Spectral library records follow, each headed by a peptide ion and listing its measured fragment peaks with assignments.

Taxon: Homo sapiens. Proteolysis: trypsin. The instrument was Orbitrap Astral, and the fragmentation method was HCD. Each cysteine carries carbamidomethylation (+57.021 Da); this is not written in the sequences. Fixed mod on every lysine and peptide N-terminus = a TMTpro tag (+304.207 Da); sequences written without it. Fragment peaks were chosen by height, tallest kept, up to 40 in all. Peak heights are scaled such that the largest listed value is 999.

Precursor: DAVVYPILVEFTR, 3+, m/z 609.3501
119.049;46
120.080;30 (immonium F)
136.076;999 (immonium Y)
158.092;31 (y1-NH3)
175.118;112 (y1)
183.149;396 (PI-CO internal)
185.164;47
211.143;260 (PI internal)
233.128;31 (YP-CO internal)
259.139;41 (y2-NH3)
261.122;47 (YP internal)
276.165;22 (y2)
324.227;123 (PIL internal)
342.201;32 (LVE internal)
345.212;24
388.199;21
406.209;41 (y3-NH3)
420.243;165 (b1)
423.235;114 (y3)
423.295;33 (PILV internal)
463.282;27 (a2)
487.784;32 (y8++)
491.278;449 (b2)
552.276;126 (y4)
562.351;138 (a3)
589.346;41
590.346;911 (b3)
651.343;267 (y5)
661.417;70 (a4)
687.357;21
688.409;22
689.415;724 (b4)
764.428;442 (y6)
824.484;31 (a5)
852.479;246 (b5)
877.512;186 (y7)
914.021;95
974.566;433 (y8)
1062.605;23 (b7)
1137.626;45 (y9)
Probability correct: 99%